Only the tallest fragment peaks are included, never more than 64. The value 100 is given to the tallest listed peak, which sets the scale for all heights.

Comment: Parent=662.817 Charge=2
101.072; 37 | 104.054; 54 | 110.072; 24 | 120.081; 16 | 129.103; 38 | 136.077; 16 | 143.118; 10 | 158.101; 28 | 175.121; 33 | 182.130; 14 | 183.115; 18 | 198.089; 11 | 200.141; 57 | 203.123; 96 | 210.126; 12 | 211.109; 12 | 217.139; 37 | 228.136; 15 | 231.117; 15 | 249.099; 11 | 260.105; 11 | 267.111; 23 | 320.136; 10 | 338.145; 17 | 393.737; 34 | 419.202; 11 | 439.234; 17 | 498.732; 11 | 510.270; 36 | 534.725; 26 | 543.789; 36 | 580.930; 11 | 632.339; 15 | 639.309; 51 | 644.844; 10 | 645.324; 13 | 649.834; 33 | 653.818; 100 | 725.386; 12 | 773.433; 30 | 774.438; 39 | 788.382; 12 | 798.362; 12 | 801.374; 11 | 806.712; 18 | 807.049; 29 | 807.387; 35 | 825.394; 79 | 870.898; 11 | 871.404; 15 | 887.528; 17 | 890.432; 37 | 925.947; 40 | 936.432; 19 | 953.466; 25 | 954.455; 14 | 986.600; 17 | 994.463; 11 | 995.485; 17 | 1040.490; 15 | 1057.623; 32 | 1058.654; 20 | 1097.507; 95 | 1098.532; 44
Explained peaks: 653.818 is p-H2O^2 | 1097.507 is y9 | 825.394 is y6 | 200.141 is a2 | 639.309 is y5 | 101.072 is a1 | 510.270 is y4 | 807.387 is y6-H2O | 175.121 is y1 | 953.466 is y7 | 936.432 is y7-NH3 | 439.234 is y3 | 136.077 is immonium Y | 1040.490 is y8 | 228.136 is b2 | 210.126 is b2-H2O | 211.109 is b2-NH3
Assignment: QVGSQWEATYR - fairly high, 90%
Formula: C58H85N17O19
Theoretical neutral mass: 1323.6208 Da
Matched intensity: 38%
Cleavages seen: 8 of 10
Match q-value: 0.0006
Protein match: Peptidoglycan-binding protein (C3Y92_01595, A0A4P6HG23)
Position in protein: 228-238
Order taken from the database: Q1-V2, T9-Y10

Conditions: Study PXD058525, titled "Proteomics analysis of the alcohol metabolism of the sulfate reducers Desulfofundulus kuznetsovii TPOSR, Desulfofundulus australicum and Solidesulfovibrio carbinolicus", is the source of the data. Experimental condition: material: cells; genotype: wild type; treatment: electron donor: ethanol; dose: 20 mM; medium: sulfate basal medium with cobalt and vitamin B12; time: mid-exponential phase. enzyme=trypsin. Tandem mass spectra were obtained on Orbitrap Exploris 480 by means of HCD fragmentation.